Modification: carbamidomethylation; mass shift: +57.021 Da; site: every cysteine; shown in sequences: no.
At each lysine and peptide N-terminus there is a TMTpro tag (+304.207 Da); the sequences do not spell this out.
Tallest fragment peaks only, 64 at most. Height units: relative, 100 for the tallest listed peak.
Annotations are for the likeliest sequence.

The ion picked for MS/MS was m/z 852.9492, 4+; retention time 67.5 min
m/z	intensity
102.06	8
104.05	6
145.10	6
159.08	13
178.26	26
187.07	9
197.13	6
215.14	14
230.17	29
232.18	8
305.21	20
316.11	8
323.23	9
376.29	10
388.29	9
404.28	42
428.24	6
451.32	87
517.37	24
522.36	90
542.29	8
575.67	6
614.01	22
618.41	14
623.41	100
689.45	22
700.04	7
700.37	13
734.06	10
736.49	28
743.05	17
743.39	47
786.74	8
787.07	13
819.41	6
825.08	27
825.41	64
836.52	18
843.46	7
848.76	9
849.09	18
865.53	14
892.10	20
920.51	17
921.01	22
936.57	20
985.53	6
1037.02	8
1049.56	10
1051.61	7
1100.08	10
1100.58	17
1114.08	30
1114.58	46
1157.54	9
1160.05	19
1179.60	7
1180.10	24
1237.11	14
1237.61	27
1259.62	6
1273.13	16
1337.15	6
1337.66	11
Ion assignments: 451.32 = y(1) +K; 522.36 = y(2) +A; 623.41 = y(3) +T; 736.49 = y(4) +L; 865.53 = y(5) +E; 936.57 = y(6) +A; 1051.61 = y(7) +N[Deamidated]; 404.28 = b(1) +V; 575.67 = b(9)^3; 920.51 = b(10)^2 +D; 614.01 = b(10)^3; 1049.56 = b(12)^2 +EE; 700.04 = b(12)^3; 1114.08 = b(13)^2 +E; 743.05 = b(13)^3; 1179.60 = b(14)^2 +M; 786.74 = b(14)^3; 1237.11 = b(15)^2 +N[Deamidated]; 825.08 = b(15)^3; 848.76 = b(16)^3 +A; 1337.15 = b(17)^2 +E; 376.29 = a(1); 159.08 = int. N[Deamidated]A-CO; 187.07 = int. N[Deamidated]A; 197.13 = int. LT-H2O; 215.14 = int. LT; 316.11 = int. N[Deamidated]AE; 102.06 = imm. E; 104.05 = imm. M; 305.21 = intact tag; 700.37 = b(12)^3 iso1; 787.07 = b(14)^3 iso1; 825.41 = b(15)^3 iso1; 849.09 = b(16)^3 iso1; 921.01 = b(10)^2 iso1; 1114.58 = b(13)^2 iso1; 1237.61 = b(15)^2 iso1; 1337.66 = b(17)^2 iso1
Best candidate: VKEMTERLEDEEEMN[Deamidated]AELTAK
Est. probability: 98%
Other possibilities: none close
Modified residues: deamidation on N15; Elemental formula: C126[13C]21H245N29[15N]6O51S2; Cleavages seen: 12 of 20; Observed mass: 3407.768 Da; Order not fixed by the main ion series: K2-E9

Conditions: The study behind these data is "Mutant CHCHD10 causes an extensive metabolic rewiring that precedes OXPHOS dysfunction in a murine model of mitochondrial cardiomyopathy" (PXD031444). Sample species: Mus musculus. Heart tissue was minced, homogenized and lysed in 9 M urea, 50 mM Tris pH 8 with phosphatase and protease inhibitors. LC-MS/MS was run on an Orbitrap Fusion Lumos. Proteolytic enzyme: trypsin. The instrument was Orbitrap Fusion Lumos, and the fragmentation method was HCD.